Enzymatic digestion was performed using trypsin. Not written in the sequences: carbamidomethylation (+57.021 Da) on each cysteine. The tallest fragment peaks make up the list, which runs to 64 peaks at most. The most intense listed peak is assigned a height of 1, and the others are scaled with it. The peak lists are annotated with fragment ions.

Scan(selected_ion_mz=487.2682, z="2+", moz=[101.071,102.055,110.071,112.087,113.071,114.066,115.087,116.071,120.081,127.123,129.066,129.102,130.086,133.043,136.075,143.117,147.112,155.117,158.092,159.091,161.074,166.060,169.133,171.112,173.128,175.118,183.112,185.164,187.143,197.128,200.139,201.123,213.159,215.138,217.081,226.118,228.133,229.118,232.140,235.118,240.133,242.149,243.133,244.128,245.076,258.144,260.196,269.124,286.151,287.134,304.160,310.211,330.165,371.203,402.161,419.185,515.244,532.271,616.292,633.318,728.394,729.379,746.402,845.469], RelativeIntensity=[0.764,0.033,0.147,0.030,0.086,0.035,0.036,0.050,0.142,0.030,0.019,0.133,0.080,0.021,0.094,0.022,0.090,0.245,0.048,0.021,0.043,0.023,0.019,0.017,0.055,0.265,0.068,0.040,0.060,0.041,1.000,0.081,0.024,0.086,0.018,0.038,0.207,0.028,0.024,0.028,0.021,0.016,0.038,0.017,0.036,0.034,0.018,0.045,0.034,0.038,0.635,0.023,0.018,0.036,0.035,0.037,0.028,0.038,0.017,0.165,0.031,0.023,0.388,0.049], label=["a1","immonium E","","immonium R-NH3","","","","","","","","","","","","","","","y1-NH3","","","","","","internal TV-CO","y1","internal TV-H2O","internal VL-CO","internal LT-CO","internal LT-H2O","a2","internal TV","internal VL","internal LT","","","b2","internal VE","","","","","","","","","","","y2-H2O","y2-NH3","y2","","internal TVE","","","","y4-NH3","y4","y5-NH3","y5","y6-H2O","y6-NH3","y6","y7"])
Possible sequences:
* QVLTVEER, probability 99%
Elemental formula: C41H72N12O15 | Theoretical neutral mass: 972.5240 Da | Precursor mass error: -2.2 ppm | Explained intensity: 70% | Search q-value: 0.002 | Observed mass: 972.522 Da | Residues whose order the peaks leave open: V5-E6